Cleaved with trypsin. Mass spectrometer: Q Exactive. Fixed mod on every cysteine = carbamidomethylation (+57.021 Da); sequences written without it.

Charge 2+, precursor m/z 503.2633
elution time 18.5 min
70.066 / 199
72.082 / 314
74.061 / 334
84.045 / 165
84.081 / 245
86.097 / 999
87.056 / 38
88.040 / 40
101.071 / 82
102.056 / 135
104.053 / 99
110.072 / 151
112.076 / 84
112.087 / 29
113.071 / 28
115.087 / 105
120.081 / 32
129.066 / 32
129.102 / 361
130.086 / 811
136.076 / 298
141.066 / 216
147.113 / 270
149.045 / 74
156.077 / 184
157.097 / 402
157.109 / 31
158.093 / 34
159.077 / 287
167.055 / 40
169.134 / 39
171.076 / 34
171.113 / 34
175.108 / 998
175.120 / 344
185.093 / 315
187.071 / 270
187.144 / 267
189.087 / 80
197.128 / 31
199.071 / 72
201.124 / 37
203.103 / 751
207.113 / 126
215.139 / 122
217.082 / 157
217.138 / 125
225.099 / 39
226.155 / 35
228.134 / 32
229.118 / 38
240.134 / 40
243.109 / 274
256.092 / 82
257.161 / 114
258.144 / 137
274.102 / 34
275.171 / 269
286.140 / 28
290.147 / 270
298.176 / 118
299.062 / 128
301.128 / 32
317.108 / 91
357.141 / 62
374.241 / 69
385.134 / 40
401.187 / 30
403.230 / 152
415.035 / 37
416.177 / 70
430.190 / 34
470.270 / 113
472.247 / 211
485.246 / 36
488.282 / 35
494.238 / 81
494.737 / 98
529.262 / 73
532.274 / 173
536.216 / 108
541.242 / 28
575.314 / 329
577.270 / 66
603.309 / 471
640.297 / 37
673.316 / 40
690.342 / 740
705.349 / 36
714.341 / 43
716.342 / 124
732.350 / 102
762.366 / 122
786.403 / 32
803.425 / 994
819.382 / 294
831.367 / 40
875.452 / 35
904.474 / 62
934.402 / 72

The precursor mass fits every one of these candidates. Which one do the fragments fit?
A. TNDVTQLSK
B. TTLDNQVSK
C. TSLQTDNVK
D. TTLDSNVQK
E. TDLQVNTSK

Candidate D: TTLDSNVQK. Matching b and y ions: 3 for A, 7 for B, 3 for C, 9 for D and 3 for E.

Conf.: 99%
Fragment ions: 147.113 is y1 | 275.171 is y2 | 374.241 is y3 | 488.282 is y4 | 575.314 is y5 | 690.342 is y6 | 803.425 is y7 | 904.474 is y8 | 203.103 is b2 | 129.102 is y1-18 | 130.086 is y1-17 | 257.161 is y2-18 | 258.144 is y2-17 | 470.270 is y4-18 | 673.316 is y6-17 | 786.403 is y7-17 | 185.093 is b2-18 | 298.176 is b3-18 | 74.061 is a1 | 175.108 is a2 | 187.144 is internal TL-28 | 197.128 is internal TL-18 | 201.124 is internal LD-28 | 215.139 is internal TL | 228.134 is internal VQ | 229.118 is internal LD | 317.108 is internal DSN | 416.177 is internal DSNV | 430.190 is internal LDSN | 72.082 is imm V | 84.045 is imm Q-17 | 84.081 is imm K-17 | 86.097 is imm L/I | 87.056 is imm N | 88.040 is imm D | 101.071 is imm Q